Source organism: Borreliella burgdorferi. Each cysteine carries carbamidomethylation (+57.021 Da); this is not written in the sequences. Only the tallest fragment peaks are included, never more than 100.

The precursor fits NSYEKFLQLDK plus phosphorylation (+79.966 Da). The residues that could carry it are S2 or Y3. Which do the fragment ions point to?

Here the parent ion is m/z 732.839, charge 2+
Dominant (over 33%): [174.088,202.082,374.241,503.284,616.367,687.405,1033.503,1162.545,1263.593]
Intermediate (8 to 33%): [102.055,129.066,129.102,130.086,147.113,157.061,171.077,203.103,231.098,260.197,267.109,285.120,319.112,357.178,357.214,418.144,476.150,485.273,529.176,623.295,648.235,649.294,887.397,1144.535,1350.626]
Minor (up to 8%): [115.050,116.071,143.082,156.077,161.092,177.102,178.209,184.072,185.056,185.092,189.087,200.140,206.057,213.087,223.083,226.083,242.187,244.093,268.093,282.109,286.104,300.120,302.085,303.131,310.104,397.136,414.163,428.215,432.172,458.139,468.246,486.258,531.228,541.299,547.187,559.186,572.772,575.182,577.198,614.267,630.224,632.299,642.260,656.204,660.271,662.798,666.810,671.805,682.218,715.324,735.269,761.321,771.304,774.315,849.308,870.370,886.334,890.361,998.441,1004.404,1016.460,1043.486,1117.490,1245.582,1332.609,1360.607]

The observation of b2 at 202.082, y9++ at 632.299 and y9 at 1263.593 is consistent with Y3 and inconsistent with S2. The location is Y3: NSY(ph)EKFLQLDK.

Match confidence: 95%
Fragment matches:
y1 147.113
y4 503.284
y5 616.367
y9 1263.593
y9++ 632.299
y10 1350.626
b2 202.082
b6 849.308
y1-H2O 129.102
y1-NH3 130.086
y3-H2O 357.214
y4-H2O 485.273
y4-NH3 486.258
y9-H2O 1245.582
y9-H2O++ 623.295
y10-H2O 1332.609
y10-H2O++ 666.810
b2-H2O 184.072
b2-NH3 185.056
a2 174.088
int QLD 357.178
int Y(ph)EKF 648.235
imm(E) 102.055